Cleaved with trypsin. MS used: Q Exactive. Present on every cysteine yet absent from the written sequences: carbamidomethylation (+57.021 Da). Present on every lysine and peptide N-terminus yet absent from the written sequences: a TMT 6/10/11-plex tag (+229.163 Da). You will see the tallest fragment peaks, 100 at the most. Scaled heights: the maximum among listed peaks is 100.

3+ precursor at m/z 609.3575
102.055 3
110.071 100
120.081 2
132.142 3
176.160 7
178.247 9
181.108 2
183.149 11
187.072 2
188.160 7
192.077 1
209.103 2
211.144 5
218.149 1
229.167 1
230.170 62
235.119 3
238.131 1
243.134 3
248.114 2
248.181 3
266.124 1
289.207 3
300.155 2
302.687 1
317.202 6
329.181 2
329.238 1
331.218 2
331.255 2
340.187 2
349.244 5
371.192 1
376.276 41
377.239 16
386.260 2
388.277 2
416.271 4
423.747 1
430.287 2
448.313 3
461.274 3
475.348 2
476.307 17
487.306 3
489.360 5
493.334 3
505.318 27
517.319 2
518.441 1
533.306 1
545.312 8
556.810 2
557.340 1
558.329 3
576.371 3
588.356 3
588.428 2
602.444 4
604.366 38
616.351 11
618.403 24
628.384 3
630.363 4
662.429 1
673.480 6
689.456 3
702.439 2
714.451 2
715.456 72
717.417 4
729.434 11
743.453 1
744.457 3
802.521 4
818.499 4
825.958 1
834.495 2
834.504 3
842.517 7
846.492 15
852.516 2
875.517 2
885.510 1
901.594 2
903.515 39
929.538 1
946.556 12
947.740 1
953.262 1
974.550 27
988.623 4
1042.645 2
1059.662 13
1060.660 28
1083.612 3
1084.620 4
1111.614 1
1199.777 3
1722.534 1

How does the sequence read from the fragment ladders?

The precursor, m/z 609.3575 with charge state 3+, has neutral mass 1825.051 Da.

Reading from the C-terminal end, the y series starts at water plus a proton (19.018):
y1 376.276: +357.258 = K(+229.16)
y2 505.318: +129.042 = E
y3 618.403: +113.085 = L/I
y4 715.456: +97.053 = P
y5 852.516: +137.060 = H
Last y ion to whole peptide (MH+): 973.54 = a stretch of undetermined residues

Series: b; read from: N-terminus; start: a proton (1.007):
b1 377.239: +376.232 = F with the terminal +229.16
b2 476.307: +99.068 = V
b3 604.366: +128.059 = Q
b5 846.492: +242.126 = a gap, perhaps E + L/I
b6 903.515: +57.023 = G
b7 974.550: +71.035 = A
b8 1111.614: +137.064 = H

From these steps alone: FVQ[242.126 Da]GAHPLEK. Read L as L or I.

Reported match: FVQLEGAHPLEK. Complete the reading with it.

Gap 242.126 -> LE (242.127)
Its calculated mass is 1825.050 Da, and the precursor gives 1825.051.

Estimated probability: 99%
Peak labels:
| m/z | ion |
|---|---|
| 110.071 | imm. H |
| 715.456 | y4 |
| 230.170 | intact tag |
| 376.276 | y1 |
| 903.515 | b6 |
| 604.366 | b3 |
| 505.318 | y2 |
| 974.550 | b7 |
| 618.403 | y3 |
| 476.307 | b2 |
| 377.239 | b1 |
| 846.492 | b5 |
| 946.556 | a7 |
| 183.149 | int. PL-CO |
| 349.244 | a1 |
| 211.144 | int. PL |
| 818.499 | a5 |
| 1084.620 | a8 13C |
| 102.055 | imm. E |
| 1083.612 | a8 |
| 448.313 | a2 |
| 487.306 | y2-H2O |
| 576.371 | a3 |
| 834.504 | y5-H2O |
| 235.119 | int. HP |
| 243.134 | int. LE |
| 209.103 | int. AH |
| 300.155 | int. LEG |
| 120.081 | imm. F |
| 875.517 | a6 |
| 187.072 | int. EG |
| 852.516 | y5 |
| 340.187 | int. PLE |
| 181.108 | int. AH-CO |
| 885.510 | b6-H2O |
| 1111.614 | b8 |
| 371.192 | int. QLE |
| 266.124 | int. GAH |